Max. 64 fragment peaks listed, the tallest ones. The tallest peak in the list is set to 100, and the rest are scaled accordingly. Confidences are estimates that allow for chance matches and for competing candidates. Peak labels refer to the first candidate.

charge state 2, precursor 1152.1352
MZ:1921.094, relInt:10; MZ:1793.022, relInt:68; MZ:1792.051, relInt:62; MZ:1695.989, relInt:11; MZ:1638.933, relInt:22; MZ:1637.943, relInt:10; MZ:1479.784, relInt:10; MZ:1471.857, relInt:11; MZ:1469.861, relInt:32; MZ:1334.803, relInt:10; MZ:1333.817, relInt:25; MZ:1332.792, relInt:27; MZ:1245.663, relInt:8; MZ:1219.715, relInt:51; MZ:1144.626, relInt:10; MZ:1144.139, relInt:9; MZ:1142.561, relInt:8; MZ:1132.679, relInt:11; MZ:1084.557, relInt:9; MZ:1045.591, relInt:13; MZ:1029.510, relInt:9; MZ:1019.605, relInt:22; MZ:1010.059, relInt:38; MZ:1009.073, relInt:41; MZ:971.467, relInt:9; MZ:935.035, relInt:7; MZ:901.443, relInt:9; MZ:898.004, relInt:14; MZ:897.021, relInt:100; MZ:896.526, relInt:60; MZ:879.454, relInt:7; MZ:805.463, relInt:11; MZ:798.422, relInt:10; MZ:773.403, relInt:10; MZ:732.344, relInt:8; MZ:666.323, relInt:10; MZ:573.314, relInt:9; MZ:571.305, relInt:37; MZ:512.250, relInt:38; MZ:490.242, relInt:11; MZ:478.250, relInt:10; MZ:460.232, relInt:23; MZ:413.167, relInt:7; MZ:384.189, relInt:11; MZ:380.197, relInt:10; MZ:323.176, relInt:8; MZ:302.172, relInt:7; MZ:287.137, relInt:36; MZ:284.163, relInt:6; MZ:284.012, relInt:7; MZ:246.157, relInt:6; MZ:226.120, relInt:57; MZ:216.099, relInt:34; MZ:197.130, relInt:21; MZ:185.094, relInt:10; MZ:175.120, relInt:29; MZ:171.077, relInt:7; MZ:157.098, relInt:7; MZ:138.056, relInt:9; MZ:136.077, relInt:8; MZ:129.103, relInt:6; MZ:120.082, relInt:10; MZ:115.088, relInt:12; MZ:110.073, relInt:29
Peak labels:
- 110.073: Imm-H
- 175.120: y1
- 216.099: b3
- 226.120: int. PQ
- 246.157: y2
- 284.163: int. SLT-18
- 287.137: b4
- 302.172: int. SLT
- 380.197: int. PQPG
- 384.189: b5
- 460.232: y4-18
- 478.250: y4
- 512.250: b6
- 573.314: y5-18
- 666.323: b8
- 805.463: y7
- 896.526: y17^2
- 897.021: y17^2 isotope
- 971.467: b11
- 1009.073: y19^2
- 1019.605: y9
- 1084.557: b12
- 1132.679: y10
- 1219.715: y11
- 1332.792: y12
- 1469.861: y13
- 1637.943: y15
Call: SGAAPQPGPAHLSLTITLLMTAR (confidence 0.99)
Modified residues: none
From protein: Urokinase plasminogen activator surface receptor (PLAUR, Q03405)
Location: 304-326
Precursor neutral mass: 2302.256 Da
Order taken from the database: S1-A3, P7-G8, P9-A10, T15-I16, T17-L19, M20-T21

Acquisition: The sample comes from Homo sapiens. Protease for the digest: trypsin. The technique used to fragment the peptides was HCD.